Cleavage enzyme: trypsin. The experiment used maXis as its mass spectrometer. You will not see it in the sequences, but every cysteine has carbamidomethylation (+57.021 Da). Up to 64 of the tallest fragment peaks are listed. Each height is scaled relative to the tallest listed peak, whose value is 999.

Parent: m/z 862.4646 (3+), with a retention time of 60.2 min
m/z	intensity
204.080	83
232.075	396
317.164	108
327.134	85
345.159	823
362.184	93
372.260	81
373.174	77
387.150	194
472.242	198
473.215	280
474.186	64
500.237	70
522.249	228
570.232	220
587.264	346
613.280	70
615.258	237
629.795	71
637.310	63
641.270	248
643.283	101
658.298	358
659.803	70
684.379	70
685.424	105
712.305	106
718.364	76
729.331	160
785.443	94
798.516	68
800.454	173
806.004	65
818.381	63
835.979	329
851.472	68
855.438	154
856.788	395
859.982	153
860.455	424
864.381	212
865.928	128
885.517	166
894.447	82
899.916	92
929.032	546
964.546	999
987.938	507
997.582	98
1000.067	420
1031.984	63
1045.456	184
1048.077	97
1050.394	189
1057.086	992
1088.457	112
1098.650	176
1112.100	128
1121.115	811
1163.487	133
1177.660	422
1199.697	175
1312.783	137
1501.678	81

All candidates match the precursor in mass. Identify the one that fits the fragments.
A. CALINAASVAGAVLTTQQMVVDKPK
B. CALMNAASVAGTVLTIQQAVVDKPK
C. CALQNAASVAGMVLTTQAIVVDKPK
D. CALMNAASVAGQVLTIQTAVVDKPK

Choose C, CALQNAASVAGMVLTTQAIVVDKPK. Count of matched b and y ions: 6 for A, 6 for B, 20 for C and 9 for D.

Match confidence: high
Annotated peaks: 964.546 = y19^2+; 1057.086 = y21^2+; 345.159 = b3; 1121.115 = y22^2+; 929.032 = y18^2+; 1177.660 = y23^2+; 1000.067 = y20^2+; 232.075 = b2; 856.788 = p-17^3+; 658.298 = b6; 587.264 = b5; 835.979 = y16^2+; 473.215 = b4; 641.270 = b6-17; 570.232 = b5-17; 1098.650 = y10; 1199.697 = y11; 800.454 = y15^2+; 885.517 = y17^2+; 729.331 = b7; 1312.783 = y12; 317.164 = a3; 712.305 = b7-17; 685.424 = y6; 1048.077 = y21-18^2+; 785.443 = y23^3+; 204.080 = a2; 372.260 = y3